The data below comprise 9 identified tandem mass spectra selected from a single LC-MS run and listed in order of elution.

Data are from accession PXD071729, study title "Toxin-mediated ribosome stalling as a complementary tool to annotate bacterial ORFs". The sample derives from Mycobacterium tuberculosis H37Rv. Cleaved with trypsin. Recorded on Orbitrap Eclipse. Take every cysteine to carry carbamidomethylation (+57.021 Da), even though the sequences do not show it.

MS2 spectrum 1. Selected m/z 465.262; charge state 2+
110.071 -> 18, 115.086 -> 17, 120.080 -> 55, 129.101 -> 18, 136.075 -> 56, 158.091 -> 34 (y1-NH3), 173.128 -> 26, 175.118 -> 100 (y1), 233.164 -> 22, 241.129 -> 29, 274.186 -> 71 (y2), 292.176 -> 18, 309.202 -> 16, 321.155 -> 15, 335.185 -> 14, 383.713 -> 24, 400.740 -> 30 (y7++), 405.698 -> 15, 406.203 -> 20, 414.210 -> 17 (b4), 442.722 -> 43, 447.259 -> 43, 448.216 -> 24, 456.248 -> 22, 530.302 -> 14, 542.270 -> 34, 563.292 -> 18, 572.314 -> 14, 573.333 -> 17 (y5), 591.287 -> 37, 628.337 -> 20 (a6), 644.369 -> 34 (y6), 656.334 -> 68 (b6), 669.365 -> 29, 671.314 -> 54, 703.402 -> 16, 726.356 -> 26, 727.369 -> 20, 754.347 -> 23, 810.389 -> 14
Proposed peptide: ERAGLEVR
P(correct): 99%
Elemental formula: C38H68N14O13
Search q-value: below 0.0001
Observed mass: 928.509 Da
Further peaks fit a co-eluting peptide: TREGFYR, 2+, precursor 464.74. Ions: y4 542.270, b5 591.287, y5 671.314, b6 754.347

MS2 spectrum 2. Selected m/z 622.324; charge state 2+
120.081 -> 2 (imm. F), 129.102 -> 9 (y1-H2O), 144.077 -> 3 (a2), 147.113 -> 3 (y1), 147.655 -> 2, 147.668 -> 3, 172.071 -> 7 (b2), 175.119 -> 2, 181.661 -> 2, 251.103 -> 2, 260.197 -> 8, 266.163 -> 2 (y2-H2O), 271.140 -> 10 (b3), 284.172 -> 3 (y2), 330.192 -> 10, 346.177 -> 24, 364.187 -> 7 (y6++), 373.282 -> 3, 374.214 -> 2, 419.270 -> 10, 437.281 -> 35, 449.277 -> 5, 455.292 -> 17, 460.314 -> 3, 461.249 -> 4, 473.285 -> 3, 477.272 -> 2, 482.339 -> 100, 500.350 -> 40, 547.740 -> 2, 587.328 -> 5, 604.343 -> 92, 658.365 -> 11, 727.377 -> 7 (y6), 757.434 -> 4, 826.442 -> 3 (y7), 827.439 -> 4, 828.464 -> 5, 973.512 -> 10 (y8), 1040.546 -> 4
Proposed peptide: NGVFVTNVEHK
P(correct): 90%
Elemental formula: C55H86N16O17
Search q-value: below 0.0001
Observed mass: 1242.633 Da

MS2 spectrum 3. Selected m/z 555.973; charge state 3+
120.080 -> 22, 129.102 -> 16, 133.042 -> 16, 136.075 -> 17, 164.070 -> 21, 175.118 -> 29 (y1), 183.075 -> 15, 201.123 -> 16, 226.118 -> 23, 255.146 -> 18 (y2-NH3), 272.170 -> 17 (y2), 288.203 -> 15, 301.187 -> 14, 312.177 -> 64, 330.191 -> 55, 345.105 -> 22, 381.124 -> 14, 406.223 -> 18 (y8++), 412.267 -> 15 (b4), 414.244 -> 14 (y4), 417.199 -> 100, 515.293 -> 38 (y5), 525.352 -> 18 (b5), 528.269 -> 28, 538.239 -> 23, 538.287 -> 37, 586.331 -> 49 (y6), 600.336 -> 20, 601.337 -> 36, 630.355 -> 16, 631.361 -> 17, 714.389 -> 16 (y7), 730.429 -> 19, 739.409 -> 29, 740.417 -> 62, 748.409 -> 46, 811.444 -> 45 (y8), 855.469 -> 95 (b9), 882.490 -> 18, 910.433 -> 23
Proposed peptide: RLAALGGTDPQATAAPR
P(correct): 99%
Elemental formula: C70H120N24O23
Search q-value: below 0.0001
Observed mass: 1664.897 Da

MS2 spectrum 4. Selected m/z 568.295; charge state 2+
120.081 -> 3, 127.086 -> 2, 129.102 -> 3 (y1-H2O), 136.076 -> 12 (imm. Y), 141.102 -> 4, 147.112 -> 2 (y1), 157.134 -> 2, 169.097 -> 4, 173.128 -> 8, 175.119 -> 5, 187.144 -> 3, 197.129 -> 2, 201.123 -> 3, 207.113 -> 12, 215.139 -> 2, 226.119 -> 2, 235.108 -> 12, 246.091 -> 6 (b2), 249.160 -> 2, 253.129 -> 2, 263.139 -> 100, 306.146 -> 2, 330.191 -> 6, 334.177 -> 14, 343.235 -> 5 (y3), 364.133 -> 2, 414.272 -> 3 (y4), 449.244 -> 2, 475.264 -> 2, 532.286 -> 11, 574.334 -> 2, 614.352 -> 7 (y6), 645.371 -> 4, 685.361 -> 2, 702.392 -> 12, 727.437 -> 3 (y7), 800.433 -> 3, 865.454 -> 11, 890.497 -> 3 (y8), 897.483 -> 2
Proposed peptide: MNYLAEAPVK
P(correct): 90%
Elemental formula: C51H82N12O15S
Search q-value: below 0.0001
Observed mass: 1134.575 Da

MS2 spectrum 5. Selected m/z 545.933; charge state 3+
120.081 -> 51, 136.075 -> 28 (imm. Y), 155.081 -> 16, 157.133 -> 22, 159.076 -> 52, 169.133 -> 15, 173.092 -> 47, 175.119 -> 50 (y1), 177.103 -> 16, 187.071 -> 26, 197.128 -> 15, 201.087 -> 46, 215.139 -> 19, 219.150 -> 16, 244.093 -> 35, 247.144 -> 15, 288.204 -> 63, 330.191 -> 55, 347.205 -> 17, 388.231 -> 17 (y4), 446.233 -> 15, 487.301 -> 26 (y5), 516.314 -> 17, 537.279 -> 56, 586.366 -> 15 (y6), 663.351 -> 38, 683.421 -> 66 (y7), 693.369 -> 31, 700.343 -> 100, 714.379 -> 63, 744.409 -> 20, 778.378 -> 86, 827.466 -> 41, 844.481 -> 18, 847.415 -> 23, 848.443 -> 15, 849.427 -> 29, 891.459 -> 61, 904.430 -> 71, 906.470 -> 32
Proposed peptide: QEYDSMQAPVVGGVR
P(correct): 90%
Elemental formula: C69H110N20O24S
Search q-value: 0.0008
Observed mass: 1634.777 Da

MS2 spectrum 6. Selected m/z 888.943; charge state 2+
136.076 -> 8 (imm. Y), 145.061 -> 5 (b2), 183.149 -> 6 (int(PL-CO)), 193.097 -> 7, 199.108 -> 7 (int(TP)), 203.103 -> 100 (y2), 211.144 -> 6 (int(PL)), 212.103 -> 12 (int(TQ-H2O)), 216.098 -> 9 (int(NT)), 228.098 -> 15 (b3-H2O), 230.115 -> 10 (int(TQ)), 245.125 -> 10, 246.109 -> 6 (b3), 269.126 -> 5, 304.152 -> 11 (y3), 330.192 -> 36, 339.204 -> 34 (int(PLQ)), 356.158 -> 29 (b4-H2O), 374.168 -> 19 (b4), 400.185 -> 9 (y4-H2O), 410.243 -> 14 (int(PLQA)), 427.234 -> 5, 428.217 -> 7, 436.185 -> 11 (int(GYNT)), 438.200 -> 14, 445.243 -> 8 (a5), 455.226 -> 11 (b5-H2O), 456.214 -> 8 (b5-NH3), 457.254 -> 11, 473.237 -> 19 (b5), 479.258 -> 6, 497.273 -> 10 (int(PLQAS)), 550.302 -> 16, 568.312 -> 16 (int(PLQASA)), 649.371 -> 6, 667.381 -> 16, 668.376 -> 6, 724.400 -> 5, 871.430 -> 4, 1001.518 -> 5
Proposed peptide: SGTQVPLQASAVGYNTPS
P(correct): 90%
Elemental formula: C76H121N21O28
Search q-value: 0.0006
Observed mass: 1775.871 Da

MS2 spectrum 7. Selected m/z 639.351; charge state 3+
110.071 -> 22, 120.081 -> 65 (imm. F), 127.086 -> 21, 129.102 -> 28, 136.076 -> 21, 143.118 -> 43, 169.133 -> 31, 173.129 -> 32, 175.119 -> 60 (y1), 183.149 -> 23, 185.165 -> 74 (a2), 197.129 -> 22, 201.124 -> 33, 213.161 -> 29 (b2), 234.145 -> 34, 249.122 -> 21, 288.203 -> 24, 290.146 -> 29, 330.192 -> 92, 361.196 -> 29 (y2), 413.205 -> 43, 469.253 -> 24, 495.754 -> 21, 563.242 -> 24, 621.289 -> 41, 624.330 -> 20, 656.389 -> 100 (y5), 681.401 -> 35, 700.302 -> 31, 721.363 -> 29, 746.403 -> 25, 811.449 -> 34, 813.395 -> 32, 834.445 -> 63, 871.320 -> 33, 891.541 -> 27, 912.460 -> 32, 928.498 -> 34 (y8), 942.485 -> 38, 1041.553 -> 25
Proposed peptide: VISIAQFTQGNTPVVWR
P(correct): 90%
Elemental formula: C88H138N24O24
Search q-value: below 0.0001
Observed mass: 1915.031 Da

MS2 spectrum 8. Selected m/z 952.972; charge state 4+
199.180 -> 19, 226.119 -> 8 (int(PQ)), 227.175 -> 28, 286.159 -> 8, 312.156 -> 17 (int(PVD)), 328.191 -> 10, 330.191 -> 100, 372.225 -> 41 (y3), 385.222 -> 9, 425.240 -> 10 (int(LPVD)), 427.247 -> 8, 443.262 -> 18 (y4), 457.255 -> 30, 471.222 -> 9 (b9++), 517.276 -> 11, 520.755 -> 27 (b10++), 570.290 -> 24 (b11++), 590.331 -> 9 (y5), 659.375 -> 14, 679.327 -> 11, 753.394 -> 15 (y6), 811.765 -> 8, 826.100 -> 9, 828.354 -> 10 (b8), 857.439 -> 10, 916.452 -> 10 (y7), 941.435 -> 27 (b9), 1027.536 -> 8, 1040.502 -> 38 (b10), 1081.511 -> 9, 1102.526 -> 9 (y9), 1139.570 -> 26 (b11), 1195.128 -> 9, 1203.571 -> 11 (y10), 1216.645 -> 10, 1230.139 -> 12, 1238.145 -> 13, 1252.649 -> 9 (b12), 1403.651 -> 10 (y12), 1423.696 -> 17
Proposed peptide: RPEGSDDALVVIDATSGAGGLPVDIAETDAYYFAPQK
P(correct): 90%
Elemental formula: C168H258N42O59
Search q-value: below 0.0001
Observed mass: 3807.859 Da

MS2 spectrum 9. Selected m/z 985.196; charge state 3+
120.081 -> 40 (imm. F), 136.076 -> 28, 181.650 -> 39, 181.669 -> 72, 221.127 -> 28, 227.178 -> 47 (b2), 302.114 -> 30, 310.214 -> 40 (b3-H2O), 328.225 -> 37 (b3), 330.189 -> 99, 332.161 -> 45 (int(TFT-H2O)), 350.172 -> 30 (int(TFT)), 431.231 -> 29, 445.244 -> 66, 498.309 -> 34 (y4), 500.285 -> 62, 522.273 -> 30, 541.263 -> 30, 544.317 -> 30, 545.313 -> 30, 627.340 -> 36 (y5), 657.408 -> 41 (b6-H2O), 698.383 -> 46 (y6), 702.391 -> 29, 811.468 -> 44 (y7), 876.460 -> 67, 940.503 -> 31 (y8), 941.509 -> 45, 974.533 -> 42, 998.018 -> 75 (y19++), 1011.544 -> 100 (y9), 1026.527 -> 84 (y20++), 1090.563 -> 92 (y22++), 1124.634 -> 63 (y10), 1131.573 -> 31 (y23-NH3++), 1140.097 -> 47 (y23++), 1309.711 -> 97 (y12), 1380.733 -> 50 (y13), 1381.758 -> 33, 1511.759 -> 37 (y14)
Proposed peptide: LLTFTVVGAGPTGVEMAGQIAELAEHTLK
P(correct): 99%
Elemental formula: C132H217N33O41S
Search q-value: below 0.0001
Observed mass: 2952.566 Da